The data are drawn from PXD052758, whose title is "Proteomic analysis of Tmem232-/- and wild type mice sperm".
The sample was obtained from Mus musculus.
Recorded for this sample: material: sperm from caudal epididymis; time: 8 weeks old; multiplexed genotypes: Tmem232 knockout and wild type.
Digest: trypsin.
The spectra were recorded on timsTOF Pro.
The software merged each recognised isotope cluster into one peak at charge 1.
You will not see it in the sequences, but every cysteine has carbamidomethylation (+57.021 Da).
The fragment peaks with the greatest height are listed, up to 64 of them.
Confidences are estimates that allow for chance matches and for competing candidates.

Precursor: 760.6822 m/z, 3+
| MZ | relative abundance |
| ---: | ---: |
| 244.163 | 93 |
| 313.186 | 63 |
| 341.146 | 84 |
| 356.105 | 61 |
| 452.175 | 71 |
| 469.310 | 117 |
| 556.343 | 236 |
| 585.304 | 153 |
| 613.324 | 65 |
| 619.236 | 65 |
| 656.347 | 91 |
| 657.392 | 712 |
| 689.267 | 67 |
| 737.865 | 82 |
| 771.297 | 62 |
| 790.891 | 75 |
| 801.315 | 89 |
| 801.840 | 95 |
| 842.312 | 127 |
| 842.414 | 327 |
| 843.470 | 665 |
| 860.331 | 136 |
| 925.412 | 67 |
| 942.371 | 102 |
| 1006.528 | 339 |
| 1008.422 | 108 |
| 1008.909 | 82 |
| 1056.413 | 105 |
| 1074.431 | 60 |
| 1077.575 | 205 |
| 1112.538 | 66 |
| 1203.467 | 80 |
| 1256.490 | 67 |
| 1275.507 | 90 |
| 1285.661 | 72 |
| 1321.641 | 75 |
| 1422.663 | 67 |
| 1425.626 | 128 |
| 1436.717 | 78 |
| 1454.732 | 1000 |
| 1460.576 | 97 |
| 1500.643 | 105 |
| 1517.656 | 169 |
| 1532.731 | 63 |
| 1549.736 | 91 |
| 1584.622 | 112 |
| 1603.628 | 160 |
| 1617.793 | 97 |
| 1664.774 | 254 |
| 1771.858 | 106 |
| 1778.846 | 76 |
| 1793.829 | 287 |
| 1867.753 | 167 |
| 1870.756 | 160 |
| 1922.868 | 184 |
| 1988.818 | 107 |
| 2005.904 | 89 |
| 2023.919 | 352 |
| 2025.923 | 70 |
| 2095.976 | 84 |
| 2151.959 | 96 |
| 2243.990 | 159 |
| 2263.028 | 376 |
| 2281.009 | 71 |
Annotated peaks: 244.16 [y2], 469.31 [y4], 556.34 [y5], 657.39 [y6], 843.47 [y7], 1006.53 [y8], 1077.58 [y9], 1321.64 [y11], 1549.74 [y13], 1664.77 [y14], 1793.83 [y15], 1922.87 [y16], 2023.92 [y17], 2151.96 [y18], 860.33 [b7], 1074.43 [b9], 1203.47 [b10], 1532.73 [y13-NH3], 2005.90 [y17-H2O], 341.15 [b3-NH3], 842.31 [b7-H2O], 942.37 [b8-NH3], 1056.41 [b9-H2O], 1256.49 [b11-H2O], 313.19 [int SPK]
Ranked matches:
1. QQTEEDEVDEAYWTSPKPK: very strong, 99%
Formula: C99H146N24O38; Calculated mass: 2279.0230 Da; Explained intensity: 47%; Bond coverage: 16 of 18; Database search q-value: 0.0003; From protein: Isoform 2 of Cytosolic 5'-nucleotidase 1B (Nt5c1b, Q91YE9-2); Location: 230-248; Taxon: Mus musculus; Measured neutral mass: 2279.025 Da